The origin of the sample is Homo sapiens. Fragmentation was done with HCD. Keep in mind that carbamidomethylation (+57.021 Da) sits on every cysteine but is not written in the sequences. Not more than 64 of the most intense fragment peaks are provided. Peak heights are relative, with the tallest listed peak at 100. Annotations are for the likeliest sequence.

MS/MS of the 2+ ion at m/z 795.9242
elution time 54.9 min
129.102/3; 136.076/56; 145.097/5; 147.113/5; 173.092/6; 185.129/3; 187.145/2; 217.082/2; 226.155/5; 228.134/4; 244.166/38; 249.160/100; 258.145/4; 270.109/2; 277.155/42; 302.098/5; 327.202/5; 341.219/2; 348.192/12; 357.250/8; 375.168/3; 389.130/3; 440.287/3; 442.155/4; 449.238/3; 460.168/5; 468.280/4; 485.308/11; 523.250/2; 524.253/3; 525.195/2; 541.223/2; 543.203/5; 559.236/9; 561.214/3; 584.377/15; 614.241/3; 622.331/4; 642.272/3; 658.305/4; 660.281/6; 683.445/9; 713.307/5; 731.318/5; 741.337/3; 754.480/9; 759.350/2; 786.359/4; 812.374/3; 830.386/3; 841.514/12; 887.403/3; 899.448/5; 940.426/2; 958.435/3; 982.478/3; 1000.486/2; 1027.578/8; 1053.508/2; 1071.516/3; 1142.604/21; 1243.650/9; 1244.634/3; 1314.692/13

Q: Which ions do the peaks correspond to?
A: y1 = 147.11, y2 = 244.17, y3 = 357.25, y4 = 485.31, y5 = 584.38, y6 = 683.45, y7 = 754.48, y8 = 841.51, y10 = 1027.58, y11 = 1142.60, y12 = 1243.65, y12++ = 622.33, y13 = 1314.69, b2 = 277.16, b3 = 348.19, b4 = 449.24, y1-H2O = 129.10, y2-H2O = 226.16, y4-NH3 = 468.28, a2 = 249.16, int(AT-CO) = 145.10, int(AT) = 173.09, int(IA) = 185.13, int(TN[+0.9840]) = 217.08, int(VQ) = 228.13, int(SAV) = 258.15, int(N[+0.9840]GE) = 302.10, int(VVQ) = 327.20, int(VQL) = 341.22, int(N[+0.9840]GES) = 389.13, int(VVQL) = 440.29, imm Y = 136.08

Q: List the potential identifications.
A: YIATN[+0.9840]GESAVVQLPK
Assignment confidence: 99%